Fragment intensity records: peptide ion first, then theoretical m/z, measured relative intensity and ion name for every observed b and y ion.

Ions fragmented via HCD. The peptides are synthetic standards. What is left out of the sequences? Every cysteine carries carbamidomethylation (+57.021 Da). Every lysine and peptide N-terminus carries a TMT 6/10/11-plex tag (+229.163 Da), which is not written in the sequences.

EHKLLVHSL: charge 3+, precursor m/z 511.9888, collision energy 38
110.071 [57] = immonium H
132.102 [4] = y1
219.134 [9] = y2
248.639 [3] = b2^2
356.193 [8] = y3
359.213 [3] = b1
427.268 [21] = b3^2
455.261 [2] = y4
483.810 [50] = b4^2
496.272 [2] = b2
540.352 [100] = b5^2
589.887 [68] = b6^2
658.416 [2] = b7^2
1178.766 [1] = b6

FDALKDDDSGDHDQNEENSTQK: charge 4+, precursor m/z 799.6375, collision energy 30
376.276 [56] = y1
377.239 [4] = b1
492.266 [21] = b2
504.334 [40] = y2
517.326 [7] = b5^2
563.303 [4] = b3
574.839 [24] = b6^2
592.293 [10] = b12^3
605.382 [42] = y3
630.635 [72] = b13^3
632.353 [30] = b7^2
673.322 [44] = b14^3
676.387 [3] = b4
689.866 [56] = b8^2
692.414 [48] = y4
711.339 [44] = y10^2
733.382 [7] = b9^2
754.350 [54] = b16^3
761.893 [8] = b10^2
797.364 [34] = b17^3
806.457 [56] = y5
819.407 [100] = b11^2
835.379 [26] = b18^3
864.389 [7] = b19^3
887.936 [19] = b12^2
935.500 [39] = y6
945.450 [41] = b13^2
1009.479 [11] = b14^2
1064.542 [16] = y7
1066.500 [10] = b15^2
1131.022 [4] = b16^2
1178.585 [15] = y8
1306.644 [4] = y9
1421.671 [6] = y10

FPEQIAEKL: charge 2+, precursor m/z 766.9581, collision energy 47
377.239 [100] = b1
474.291 [4] = b2
489.360 [41] = y2
603.334 [33] = b3
618.402 [24] = y3
689.440 [39] = y4
731.393 [31] = b4
802.524 [11] = y5
844.477 [9] = b5
915.514 [4] = b6
930.582 [6] = y6
1044.556 [6] = b7
1156.677 [9] = y8

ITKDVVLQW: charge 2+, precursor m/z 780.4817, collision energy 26
333.156 [6] = y2
343.254 [4] = b1
446.240 [3] = y3
458.797 [20] = b4^2
508.331 [9] = b5^2
557.865 [27] = b6^2
614.407 [42] = b7^2
644.377 [1] = y5
678.437 [100] = b8^2
916.587 [3] = b4
1015.655 [3] = b5
1114.724 [7] = b6
1217.709 [3] = y8
1227.808 [8] = b7

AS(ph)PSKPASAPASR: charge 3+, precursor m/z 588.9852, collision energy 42
175.119 [88] = y1
262.151 [8] = y2
301.207 [59] = b1
333.188 [3] = y3
430.241 [33] = y4
468.206 [14] = b2
501.278 [12] = y5
505.278 [11] = b5^2
557.333 [35] = y9^2
588.310 [17] = y6
589.323 [27] = b7^2
600.849 [5] = y10^2
649.375 [50] = y11^2
652.290 [2] = b4
659.347 [11] = y7
756.400 [100] = y8

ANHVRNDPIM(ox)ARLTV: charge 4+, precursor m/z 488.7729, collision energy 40
110.071 [10] = immonium H
118.086 [4] = y1
219.134 [2] = y2
269.831 [2] = b5^3
276.658 [7] = b3^2
301.207 [4] = b1
307.845 [2] = b6^3
326.192 [2] = b4^2
346.188 [80] = b7^3
378.539 [3] = b8^3
404.243 [6] = b5^2
415.250 [15] = b2
461.264 [9] = b6^2
488.319 [7] = y4
518.778 [100] = b7^2
540.958 [2] = b12^3
552.309 [8] = b3
559.356 [16] = y5
567.304 [27] = b8^2
623.846 [6] = b9^2
651.378 [3] = b4
700.888 [1] = y12^2
706.392 [17] = y6
916.528 [1] = y8

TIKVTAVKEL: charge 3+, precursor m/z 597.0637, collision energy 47
132.102 [5] = y1
331.218 [100] = b1
401.284 [47] = b3^2
444.302 [45] = b2
450.818 [25] = b4^2
501.342 [57] = b5^2
536.860 [48] = b6^2
586.394 [16] = b7^2
618.402 [31] = y3
673.445 [7] = y8^2
717.471 [15] = y4
729.987 [4] = y9^2
788.508 [16] = y5
801.560 [15] = b3
829.545 [4] = b9^2
889.556 [22] = y6
900.628 [10] = b4
988.624 [11] = y7
1001.676 [9] = b5
1072.713 [6] = b6
1171.781 [4] = b7

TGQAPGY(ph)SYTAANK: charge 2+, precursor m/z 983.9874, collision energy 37
331.218 [22] = b1
376.276 [35] = y1
388.239 [19] = b2
490.319 [35] = y2
516.298 [100] = b3
561.356 [32] = y3
587.335 [84] = b4
632.393 [23] = y4
684.388 [3] = b5
690.824 [4] = y10^2
733.441 [18] = y5
741.409 [6] = b6
896.504 [8] = y6
983.536 [10] = y7
1071.471 [2] = b8
1226.566 [2] = y8
1234.534 [2] = b9
1335.582 [2] = b10
1380.640 [16] = y10
1451.677 [2] = y11
1477.656 [1] = b12
1591.699 [2] = b13

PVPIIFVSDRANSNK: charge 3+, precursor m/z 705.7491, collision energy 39
327.223 [5] = b1
376.276 [56] = y1
426.291 [91] = b2
459.770 [54] = y6^2
490.319 [12] = y2
517.283 [3] = y7^2
523.344 [6] = b3
560.799 [4] = y8^2
577.351 [13] = y3
636.428 [29] = b4
677.408 [8] = b10^2
683.867 [12] = y10^2
691.394 [15] = y4
740.409 [9] = y11^2
749.512 [24] = b5
762.431 [19] = y5
845.478 [100] = y13^2
895.012 [7] = y14^2
896.581 [13] = b6
918.532 [7] = y6
1120.591 [4] = y8
1197.708 [4] = b9
1366.728 [5] = y10
1689.948 [4] = y13

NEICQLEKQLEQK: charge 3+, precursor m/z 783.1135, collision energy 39
344.213 [46] = b1
376.276 [89] = y1
473.256 [100] = b2
504.334 [60] = y2
586.340 [51] = b3
616.392 [41] = y6^2
633.377 [44] = y3
680.914 [14] = y7^2
737.410 [41] = b8^2
746.370 [13] = b4
746.461 [28] = y4
801.440 [46] = b9^2
857.982 [21] = b10^2
874.429 [21] = b5
881.500 [20] = y10^2
922.503 [26] = b11^2
938.042 [16] = y11^2
986.532 [9] = b12^2
987.513 [26] = b6
1002.564 [10] = y12^2
1116.556 [20] = b7
1231.777 [7] = y6
1360.820 [8] = y7

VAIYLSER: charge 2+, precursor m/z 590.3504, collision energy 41
175.119 [100] = y1
304.162 [8] = y2
329.239 [39] = b1
391.194 [8] = y3
400.276 [72] = b2
504.278 [6] = y4
513.360 [81] = b3
667.341 [13] = y5
676.423 [61] = b4
780.425 [10] = y6
789.507 [15] = b5
851.462 [30] = y7
876.539 [5] = b6
1005.582 [8] = b7